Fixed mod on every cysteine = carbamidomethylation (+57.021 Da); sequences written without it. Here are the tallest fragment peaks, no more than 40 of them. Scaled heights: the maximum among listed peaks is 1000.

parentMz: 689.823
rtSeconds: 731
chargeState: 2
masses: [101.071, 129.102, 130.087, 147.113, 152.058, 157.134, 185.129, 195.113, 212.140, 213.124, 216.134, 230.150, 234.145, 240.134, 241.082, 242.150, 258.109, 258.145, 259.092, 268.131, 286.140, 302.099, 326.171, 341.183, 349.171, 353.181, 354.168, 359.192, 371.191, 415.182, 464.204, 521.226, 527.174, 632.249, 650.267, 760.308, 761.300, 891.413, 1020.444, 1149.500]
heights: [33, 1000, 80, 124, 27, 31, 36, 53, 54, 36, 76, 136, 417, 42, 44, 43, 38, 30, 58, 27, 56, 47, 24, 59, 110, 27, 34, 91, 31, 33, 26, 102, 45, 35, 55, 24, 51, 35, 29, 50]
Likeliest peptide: TKEELQEGDN[+0.9840]SK
Probability: 99%
PTMs: deamidation on N10; Molecular formula: C55H91N15O26; Calculated mass: 1377.6260 Da; Intensity explained: 89%; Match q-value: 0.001; Stretches of unproven order: T1-K2, L5-Q6
Identified fragments:
147.11: y1
234.15: y2
349.17: y3
464.20: y4
521.23: y5
650.27: y6
891.41: y8
1020.44: y9
1149.50: y10
230.15: b2
359.19: b3
129.10: y1-H2O
130.09: y1-NH3
216.13: y2-H2O
632.25: y6-H2O
760.31: y7-H2O
761.30: y7-NH3
212.14: b2-H2O
213.12: b2-NH3
341.18: b3-H2O
240.13: int. KE-H2O
241.08: int. EE-H2O
242.15: int. LQ
258.11: int. QE
258.15: int. KE
259.09: int. EE
302.10: int. EGD
353.18: int. ELQ-H2O
371.19: int. ELQ
101.07: Q immonium

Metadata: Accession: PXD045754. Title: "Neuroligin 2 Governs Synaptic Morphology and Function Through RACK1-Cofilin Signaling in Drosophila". The sample was taken from Drosophila melanogaster. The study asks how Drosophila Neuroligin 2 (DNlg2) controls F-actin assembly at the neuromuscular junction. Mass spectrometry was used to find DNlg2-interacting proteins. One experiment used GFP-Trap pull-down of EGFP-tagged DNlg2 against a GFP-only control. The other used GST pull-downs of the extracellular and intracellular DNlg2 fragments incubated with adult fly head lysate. The sample: extract: affinity pull-down. Digestion was done with trypsin. The instrument in this experiment was Q Exactive; ions were fragmented by HCD.